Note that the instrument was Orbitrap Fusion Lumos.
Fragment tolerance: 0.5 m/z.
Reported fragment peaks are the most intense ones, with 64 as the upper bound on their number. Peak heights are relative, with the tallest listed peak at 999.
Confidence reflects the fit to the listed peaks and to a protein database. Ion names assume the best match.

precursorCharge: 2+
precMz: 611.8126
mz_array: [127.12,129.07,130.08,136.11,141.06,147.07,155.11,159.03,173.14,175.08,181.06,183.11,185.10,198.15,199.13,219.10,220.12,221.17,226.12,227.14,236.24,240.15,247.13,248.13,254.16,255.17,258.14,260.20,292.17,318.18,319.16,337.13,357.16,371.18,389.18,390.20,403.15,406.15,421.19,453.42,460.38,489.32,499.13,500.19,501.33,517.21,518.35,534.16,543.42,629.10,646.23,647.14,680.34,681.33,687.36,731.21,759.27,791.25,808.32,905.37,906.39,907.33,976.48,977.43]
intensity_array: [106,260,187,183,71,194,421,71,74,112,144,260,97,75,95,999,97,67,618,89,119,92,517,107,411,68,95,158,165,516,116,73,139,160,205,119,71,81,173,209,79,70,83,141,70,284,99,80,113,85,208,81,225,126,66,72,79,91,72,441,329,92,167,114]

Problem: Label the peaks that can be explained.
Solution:
147.07 y1 +K
260.20 y2 +L
389.18 y3 +E
517.21 y4 +Q
680.34 y5 +Y
808.32 y6 +Q
905.37 y7 +P
453.42 y7^2
976.48 y8 +A
247.13 b2 +M(ox)V
318.18 b3 +A
129.07 y1-18
371.18 y3-18
219.10 a2
136.11 imm Y
518.35 y4 iso1
681.33 y5 iso1
906.39 y7 iso1
977.43 y8 iso1

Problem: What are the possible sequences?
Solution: M(ox)VAPQYQELK
P(correct): 0.99